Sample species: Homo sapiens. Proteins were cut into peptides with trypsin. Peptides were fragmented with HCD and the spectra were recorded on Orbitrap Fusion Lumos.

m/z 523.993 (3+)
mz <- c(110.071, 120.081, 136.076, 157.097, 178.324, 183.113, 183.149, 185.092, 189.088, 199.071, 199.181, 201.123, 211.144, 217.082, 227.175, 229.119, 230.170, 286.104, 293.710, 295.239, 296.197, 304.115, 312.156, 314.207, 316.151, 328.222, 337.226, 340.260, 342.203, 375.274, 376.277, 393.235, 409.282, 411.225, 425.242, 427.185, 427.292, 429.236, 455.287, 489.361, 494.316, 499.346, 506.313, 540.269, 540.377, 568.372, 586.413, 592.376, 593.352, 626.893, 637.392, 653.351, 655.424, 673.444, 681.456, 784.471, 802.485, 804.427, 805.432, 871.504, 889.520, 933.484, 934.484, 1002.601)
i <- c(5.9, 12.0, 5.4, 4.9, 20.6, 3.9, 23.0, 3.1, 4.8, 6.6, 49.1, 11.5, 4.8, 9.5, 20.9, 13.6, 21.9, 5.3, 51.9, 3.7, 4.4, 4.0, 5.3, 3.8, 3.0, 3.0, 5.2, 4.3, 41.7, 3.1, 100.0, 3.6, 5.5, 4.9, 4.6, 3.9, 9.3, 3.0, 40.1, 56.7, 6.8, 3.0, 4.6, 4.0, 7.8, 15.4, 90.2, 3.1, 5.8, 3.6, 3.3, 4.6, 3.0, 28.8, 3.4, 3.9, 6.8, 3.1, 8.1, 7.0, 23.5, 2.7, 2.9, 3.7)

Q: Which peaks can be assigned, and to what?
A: 376.277 = y_1, 489.361 = y_2, 586.413 = y_3, 293.710 = y_3++, 673.444 = y_4, 337.226 = y_4++, 802.485 = y_5, 889.520 = y_6, 1002.601 = y_7, 227.175 = b_2, 340.260 = b_3, 455.287 = b_4, 568.372 = b_5, 681.456 = b_6, 328.222 = y_4-H2O++, 784.471 = y_5-H2O, 393.235 = y_5-NH3++, 871.504 = y_6-H2O, 199.181 = a_2, 427.292 = a_4, 540.377 = a_5, 157.097 = int. SP-CO, 183.113 = int. IS-H2O, 183.149 = int. PI-CO, 185.092 = int. SP, 189.088 = int. SE-CO, 199.071 = int. SE-H2O, 201.123 = int. IS, 211.144 = int. PI, 217.082 = int. SE, 229.119 = int. LD, 286.104 = int. SES-H2O, 296.197 = int. LIS-H2O, 304.115 = int. SES, 314.207 = int. LIS, 342.203 = int. ILD, 429.236 = int. DLIS, 230.170 = tag ion

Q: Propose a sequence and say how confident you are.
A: IILDLISESPIK(+229.16), confident

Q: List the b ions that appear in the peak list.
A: b2, b3, b4, b5 and b6.

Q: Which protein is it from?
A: Heterogeneous nuclear ribonucleoprotein K (HNRNPK, P61978), residues 208 to 219.